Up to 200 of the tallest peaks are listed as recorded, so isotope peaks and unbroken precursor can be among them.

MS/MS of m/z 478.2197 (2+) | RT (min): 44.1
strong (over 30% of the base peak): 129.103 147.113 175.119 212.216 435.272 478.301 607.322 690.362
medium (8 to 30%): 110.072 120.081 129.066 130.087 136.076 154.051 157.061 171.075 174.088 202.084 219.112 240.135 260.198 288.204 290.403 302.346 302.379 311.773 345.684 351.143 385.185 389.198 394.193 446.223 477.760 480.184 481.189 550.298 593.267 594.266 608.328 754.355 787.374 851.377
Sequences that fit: {"NSM(+15.99)GDFIR": "99%"}
Modifications: oxidation on M3
Monoisotopic mass: 954.4229 Da
Precursor error: +2.0 ppm
Matched intensity: 38%
From protein: Small ribosomal subunit protein bS1m (MRP51, Q02950)
Protein positions: 265-272
Taxon: Saccharomyces cerevisiae
Precursor neutral mass: 954.425 Da
Cleavage: one end was not made by the enzyme
Marked peaks: y5 = 607.322, y6-CH4SO = 690.362, y3 = 435.272, y1 = 175.119, a2 = 174.088, Imm-F = 120.081, y4 = 550.298, y2 = 288.204, y6 = 754.355, precursor-CH4SO++ = 446.223, y5 isotope = 608.328, b2 = 202.084

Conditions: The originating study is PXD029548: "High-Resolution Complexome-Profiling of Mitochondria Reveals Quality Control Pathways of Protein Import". Sample: Saccharomyces cerevisiae. Conditions of this sample: material: isolated mitochondria; extract: digitonin-solubilised protein complexes, blue native gel slice; fraction: gel slice 113. enzyme=trypsin. Mass spectrometer used: Orbitrap Exploris 480.